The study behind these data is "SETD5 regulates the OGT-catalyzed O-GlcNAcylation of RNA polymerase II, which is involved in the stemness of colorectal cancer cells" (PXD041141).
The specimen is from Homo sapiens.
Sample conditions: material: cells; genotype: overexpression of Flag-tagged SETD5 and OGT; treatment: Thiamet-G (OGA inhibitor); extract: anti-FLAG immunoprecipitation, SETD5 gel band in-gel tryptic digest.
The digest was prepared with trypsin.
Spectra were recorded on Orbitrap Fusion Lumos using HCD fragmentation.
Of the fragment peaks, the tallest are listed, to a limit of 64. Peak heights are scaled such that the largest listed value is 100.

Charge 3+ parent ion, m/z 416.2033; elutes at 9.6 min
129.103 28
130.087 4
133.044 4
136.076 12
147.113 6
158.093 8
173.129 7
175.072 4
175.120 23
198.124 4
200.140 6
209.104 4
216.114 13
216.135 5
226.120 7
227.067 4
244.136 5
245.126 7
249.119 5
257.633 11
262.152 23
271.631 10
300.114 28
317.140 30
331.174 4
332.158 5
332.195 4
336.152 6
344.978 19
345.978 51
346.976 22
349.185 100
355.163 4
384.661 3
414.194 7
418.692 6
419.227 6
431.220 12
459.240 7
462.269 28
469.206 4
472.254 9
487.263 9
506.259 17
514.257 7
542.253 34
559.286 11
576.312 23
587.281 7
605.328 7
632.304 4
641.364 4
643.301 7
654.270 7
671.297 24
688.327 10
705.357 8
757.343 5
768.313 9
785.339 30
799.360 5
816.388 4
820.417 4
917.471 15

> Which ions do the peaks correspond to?
m/z 133.044: a1
m/z 158.093: y1-NH3
m/z 175.072: SS internal
m/z 175.120: y1
m/z 198.124: PQ-CO internal
m/z 226.120: PQ internal
m/z 245.126: y2-NH3
m/z 262.152: y2
m/z 271.631: b4++
m/z 300.114: b2-NH3
m/z 317.140: b2
m/z 331.174: y3-H2O
m/z 332.158: y3-NH3
m/z 336.152: b5++
m/z 349.185: y3
m/z 355.163: PQE internal
m/z 384.661: b6-NH3++
m/z 414.194: b3
m/z 462.269: y4
m/z 469.206: PQEN internal
m/z 514.257: a4
m/z 542.253: b4
m/z 559.286: y5-NH3
m/z 576.312: y5
m/z 643.301: a5
m/z 654.270: b5-NH3
m/z 671.297: b5
m/z 688.327: y6-NH3
m/z 705.357: y6
m/z 757.343: a6
m/z 768.313: b6-NH3
m/z 785.339: b6
m/z 816.388: y7-NH3

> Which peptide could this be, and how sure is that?
C(+57.02)RPQENISSR - 99%

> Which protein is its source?
Histone-lysine N-methyltransferase SETD5 (SETD5, Q9C0A6), residues 1156 to 1165.